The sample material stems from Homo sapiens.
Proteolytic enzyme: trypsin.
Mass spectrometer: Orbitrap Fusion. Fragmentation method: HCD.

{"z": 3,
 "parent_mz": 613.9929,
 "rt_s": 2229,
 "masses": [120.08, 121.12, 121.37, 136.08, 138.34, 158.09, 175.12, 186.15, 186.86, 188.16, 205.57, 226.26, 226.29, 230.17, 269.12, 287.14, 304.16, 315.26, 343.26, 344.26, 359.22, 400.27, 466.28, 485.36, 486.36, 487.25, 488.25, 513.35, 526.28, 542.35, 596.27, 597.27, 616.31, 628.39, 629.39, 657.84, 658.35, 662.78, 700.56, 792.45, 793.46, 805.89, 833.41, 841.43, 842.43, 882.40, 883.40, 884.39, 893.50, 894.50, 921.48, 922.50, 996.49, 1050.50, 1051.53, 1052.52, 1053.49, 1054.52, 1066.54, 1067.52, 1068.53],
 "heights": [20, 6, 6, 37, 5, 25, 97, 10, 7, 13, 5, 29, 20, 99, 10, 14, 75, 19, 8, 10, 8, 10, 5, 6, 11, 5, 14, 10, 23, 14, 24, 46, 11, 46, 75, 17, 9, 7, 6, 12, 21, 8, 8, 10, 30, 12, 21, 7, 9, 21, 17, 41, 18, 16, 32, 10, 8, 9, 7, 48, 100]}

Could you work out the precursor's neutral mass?
Computed: 1838.957 Da. Method: (m/z − 1.00728) × 3.

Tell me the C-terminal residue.
Arginine (R).

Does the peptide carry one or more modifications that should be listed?
Yes. Modification(s): a TMT 6/10/11-plex tag on the N-terminus and a TMT 6/10/11-plex tag on K6.

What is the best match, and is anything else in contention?
  (+229.16)-EEQPEK(+229.16)DFFGR (prob. 0.98)

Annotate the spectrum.
120.08 Imm-F | 158.09 y1-NH3 | 175.12 y1 | 230.17 cleaved tag | 359.22 b1 | 488.25 b2 | 526.28 y4 | 616.31 b3 | 657.84 b7²⁺

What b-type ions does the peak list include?
b1, b2, b3 and b7.

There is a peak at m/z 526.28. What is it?
The ion observed at m/z 526.28 is y4. It represents the last 4 residues (FFGR), charge 1+.

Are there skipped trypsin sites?
Missed cleavage count: 1; located after K6.